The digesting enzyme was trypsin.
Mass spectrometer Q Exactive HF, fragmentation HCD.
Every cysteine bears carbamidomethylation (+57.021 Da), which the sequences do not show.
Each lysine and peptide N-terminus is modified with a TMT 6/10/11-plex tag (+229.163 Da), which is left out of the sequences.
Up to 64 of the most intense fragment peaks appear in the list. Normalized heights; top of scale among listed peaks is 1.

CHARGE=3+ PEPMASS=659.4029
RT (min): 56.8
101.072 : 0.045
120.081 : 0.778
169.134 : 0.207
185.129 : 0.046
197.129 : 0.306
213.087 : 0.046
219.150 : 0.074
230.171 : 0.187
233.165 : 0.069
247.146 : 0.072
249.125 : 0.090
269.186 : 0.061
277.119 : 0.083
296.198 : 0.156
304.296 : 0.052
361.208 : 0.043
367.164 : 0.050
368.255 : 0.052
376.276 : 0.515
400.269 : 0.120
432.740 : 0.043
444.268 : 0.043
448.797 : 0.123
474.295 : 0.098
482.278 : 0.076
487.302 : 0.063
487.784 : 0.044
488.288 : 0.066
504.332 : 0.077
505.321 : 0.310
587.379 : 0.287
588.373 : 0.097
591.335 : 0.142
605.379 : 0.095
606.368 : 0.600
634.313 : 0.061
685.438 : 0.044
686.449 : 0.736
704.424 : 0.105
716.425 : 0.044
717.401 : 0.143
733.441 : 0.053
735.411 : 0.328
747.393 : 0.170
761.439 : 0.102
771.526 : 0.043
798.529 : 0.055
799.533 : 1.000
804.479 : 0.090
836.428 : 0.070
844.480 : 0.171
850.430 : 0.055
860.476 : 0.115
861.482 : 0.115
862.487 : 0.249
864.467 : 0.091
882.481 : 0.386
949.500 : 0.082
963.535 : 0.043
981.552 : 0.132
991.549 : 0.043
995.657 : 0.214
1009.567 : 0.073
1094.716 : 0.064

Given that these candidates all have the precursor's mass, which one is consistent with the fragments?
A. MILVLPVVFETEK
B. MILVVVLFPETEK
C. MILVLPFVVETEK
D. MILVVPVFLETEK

Result: A, MILVLPVVFETEK.

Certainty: very strong, 99%
Ion assignments: b5+ (799.533), F immonium (120.081), b4+ (686.449), y3+ (606.368), y1+ (376.276), y5+ (882.481), y4+ (735.411), y2+ (505.321), PV internal (197.129), b3+ (587.379), b7+ (995.657), PV-CO internal (169.134), cleaved tag (230.171), PVV internal (296.198), y4-H2O+ (717.401), y6+ (981.552), b2+ (474.295), y5-H2O+ (864.467), FE-CO internal (249.125), FE internal (277.119), y6-H2O++ (482.278), VF-CO internal (219.150), VF internal (247.146), y2-NH3+ (488.288), b8+ (1094.716), y2-H2O+ (487.302), b1+ (361.208), y5-H2O++ (432.740), y6-H2O+ (963.535)